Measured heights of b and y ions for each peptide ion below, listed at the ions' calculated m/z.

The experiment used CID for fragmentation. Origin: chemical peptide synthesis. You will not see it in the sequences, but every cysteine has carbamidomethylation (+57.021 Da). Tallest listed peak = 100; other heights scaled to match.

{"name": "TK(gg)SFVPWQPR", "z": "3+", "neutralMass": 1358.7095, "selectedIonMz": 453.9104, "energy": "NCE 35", "moz": [272.172, 339.184, 342.185, 344.193, 387.711, 391.719, 400.230, 480.751, 508.769, 544.780, 578.293, 586.310, 677.362, 683.362], "int": [3, 15, 100, 2, 4, 1, 6, 4, 2, 4, 4, 6, 41, 26], "annotation": ["y2", "b5++", "y5++", "b2", "b6++", "y6++", "y3", "b7++", "y8++", "b8++", "b4", "y4", "b5", "y5"]}

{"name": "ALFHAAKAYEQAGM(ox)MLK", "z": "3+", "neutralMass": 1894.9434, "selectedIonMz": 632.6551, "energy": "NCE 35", "moz": [235.132, 260.197, 332.197, 333.669, 370.216, 391.237, 405.735, 462.220, 469.256, 487.266, 538.273, 540.293, 543.752, 551.788, 579.270, 595.294, 611.330, 615.817, 643.318, 651.336, 666.331, 678.836, 679.846, 714.355, 739.425, 753.364, 782.884, 794.390, 810.462, 818.884, 856.418, 875.426, 923.432, 973.525, 1086.496, 1102.568, 1157.533], "int": [2, 4, 2, 2, 3, 3, 4, 4, 14, 8, 4, 15, 10, 11, 5, 29, 100, 11, 4, 10, 21, 26, 8, 49, 8, 14, 38, 18, 12, 18, 38, 12, 12, 2, 2, 2, 3], "annotation": ["b4++", "y2", "b3", "y6++", "b7++", "y3", "b8++", "y8++", "b4", "b9++", "y4", "b5", "y9++", "b10++", "y10++", "y5", "b6", "b11++", "y11++", "b12++", "y6", "y12++", "b13++", "y13++", "b7", "b14++", "y14++", "y7", "b8", "b15++", "y15++", "b16++", "y8", "b9", "y9", "b10", "y10"]}

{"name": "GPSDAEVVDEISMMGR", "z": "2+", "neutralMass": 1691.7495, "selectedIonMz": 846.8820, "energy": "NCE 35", "moz": [357.140, 363.181, 428.178, 494.221, 557.220, 581.253, 656.289, 694.337, 755.357, 818.371, 823.380, 870.384, 938.407, 999.427, 1037.475, 1112.511, 1136.544, 1199.543, 1265.586, 1330.583, 1336.624, 1451.651, 1461.624, 1518.645, 1538.682], "int": [7, 9, 4, 17, 9, 51, 22, 19, 28, 3, 25, 10, 75, 7, 100, 26, 56, 12, 28, 8, 12, 5, 8, 2, 3], "annotation": ["b4", "y3", "b5", "y4", "b6", "y5", "b7", "y6", "b8", "y15++", "y7", "b9", "y8", "b10", "y9", "b11", "y10", "b12", "y11", "b13", "y12", "y13", "b14", "b15", "y14"]}